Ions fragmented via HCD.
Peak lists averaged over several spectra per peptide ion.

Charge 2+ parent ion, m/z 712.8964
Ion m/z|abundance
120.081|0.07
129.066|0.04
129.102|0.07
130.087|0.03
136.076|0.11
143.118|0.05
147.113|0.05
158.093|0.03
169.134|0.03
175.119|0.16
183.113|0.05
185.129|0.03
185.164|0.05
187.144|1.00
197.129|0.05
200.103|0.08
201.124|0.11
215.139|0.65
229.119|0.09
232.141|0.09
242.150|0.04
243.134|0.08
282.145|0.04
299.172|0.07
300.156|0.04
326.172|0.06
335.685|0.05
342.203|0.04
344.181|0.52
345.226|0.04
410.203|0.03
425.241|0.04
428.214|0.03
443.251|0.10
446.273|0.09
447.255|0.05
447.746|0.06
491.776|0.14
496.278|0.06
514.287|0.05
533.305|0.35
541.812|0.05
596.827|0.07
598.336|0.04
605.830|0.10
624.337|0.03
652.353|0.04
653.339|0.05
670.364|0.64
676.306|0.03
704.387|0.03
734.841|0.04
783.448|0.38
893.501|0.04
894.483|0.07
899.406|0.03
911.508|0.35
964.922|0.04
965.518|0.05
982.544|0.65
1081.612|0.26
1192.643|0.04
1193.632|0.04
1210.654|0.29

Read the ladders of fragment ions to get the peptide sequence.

Precursor: m/z 712.8964; charge: 2+; neutral mass: 1423.778 Da.

Beginning at water plus a proton (19.018), read the y ions from the C-terminus:
y1 175.119: +156.101 = R
y2 232.141: +57.022 = G
y3 345.226: +113.085 = L/I
y4 446.273: +101.047 = T
y5 533.305: +87.032 = S
y6 670.364: +137.059 = H
y7 783.448: +113.084 = L/I
y8 911.508: +128.060 = Q
y9 982.544: +71.036 = A
y10 1081.612: +99.068 = V
y11 1210.654: +129.042 = E
MH+ - last y ion: 214.13 = a gap (could be L/I + T, in either order)

Beginning at a proton (1.007), read the b ions from the N-terminus:
b2 215.139: +214.132 = a gap (could be L/I + T, in either order)
b3 344.181: +129.042 = E
b4 443.251: +99.070 = V
b5 514.287: +71.036 = A

Sequence with mass gaps: (214.132 Da)EVAQLHSTLGR. Each L may be isoleucine.

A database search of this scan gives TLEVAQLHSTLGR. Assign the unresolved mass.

TL weighs 214.132, for the gap of 214.132.
Peptide mass: 1423.778 Da (calculated).

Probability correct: 99%
Fragment ions:
a2: 187.144
y9: 982.544
b2: 215.139
y6: 670.364
b3: 344.181
y7: 783.448
y8: 911.508
y5: 533.305
y11: 1210.654
y10: 1081.612
y1: 175.119
y9²⁺: 491.776
internal EV-CO: 201.124
b4: 443.251
y11²⁺: 605.830
y2: 232.141
y4: 446.273
internal EV: 229.119
internal LE: 243.134
internal AQ: 200.103
y8-NH3: 894.483
internal VAQ: 299.172
y11-H2O²⁺: 596.827
y8-NH3²⁺: 447.746
b5-H2O: 496.278
b3-H2O: 326.172
b5: 514.287
y9-NH3: 965.518
y6²⁺: 335.685
y6-NH3: 653.339
y8-H2O²⁺: 447.255
b2-H2O: 197.129
y8-H2O: 893.501
y3: 345.226
internal LEV: 342.203
y11-H2O isotope: 1193.632
y11-H2O: 1192.643
internal EVA-H2O: 282.145
internal EVA: 300.156
internal QL: 242.150
y6-H2O: 652.353
b4-H2O: 425.241
internal EVAQ: 428.214
b6-H2O: 624.337
precursor-NH3²⁺: 704.387
y1-NH3: 158.093